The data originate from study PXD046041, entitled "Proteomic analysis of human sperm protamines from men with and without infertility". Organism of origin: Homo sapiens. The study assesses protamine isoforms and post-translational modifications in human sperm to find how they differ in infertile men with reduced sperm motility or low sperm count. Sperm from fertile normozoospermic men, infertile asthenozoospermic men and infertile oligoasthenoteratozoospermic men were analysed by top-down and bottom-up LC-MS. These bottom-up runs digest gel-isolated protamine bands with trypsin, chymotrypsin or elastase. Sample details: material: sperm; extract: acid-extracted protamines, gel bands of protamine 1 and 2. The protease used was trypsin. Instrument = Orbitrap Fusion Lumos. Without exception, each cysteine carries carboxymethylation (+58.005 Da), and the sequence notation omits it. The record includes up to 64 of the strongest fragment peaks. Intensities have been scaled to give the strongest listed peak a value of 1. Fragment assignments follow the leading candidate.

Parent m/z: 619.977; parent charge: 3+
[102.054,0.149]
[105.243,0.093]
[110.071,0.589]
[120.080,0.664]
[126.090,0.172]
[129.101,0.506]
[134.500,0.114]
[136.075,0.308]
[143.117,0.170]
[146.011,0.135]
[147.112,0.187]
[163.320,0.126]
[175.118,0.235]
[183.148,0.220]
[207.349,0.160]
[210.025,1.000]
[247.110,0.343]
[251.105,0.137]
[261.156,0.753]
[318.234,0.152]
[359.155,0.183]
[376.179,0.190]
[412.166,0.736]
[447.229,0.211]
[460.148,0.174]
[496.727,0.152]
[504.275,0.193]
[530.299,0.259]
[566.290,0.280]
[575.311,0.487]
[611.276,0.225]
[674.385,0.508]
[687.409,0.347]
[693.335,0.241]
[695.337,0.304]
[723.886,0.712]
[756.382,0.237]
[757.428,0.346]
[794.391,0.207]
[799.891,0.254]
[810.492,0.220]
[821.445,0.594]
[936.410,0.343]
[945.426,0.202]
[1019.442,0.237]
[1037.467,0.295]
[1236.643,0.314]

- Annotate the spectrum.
  y2 = 261.156 | b3 = 412.166 | y13^2+ = 723.886 | Imm-F = 120.080 | y7 = 821.445 | Imm-H = 110.071 | y6 = 674.385 | y1-18 = 129.101 | y5 = 575.311 | a2 = 247.110 | b8 = 936.410 | y11 = 1236.643 | b9 = 1037.467 | b6 = 693.335 | b9-18 = 1019.442 | y4 = 504.275 | y3 = 376.179 | y1 = 147.112 | y3-17 = 359.155 | Imm-E = 102.054

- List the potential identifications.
  #1 CLHPLANETFVAKDNK	secure, 99%

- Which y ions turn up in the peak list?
  y1, y2, y3, y4, y5, y6, y7, y11 and y13.

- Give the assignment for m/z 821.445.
  Peak at m/z 821.445, assigned y7: the last 7 residues (FVAKDNK), charge 1+.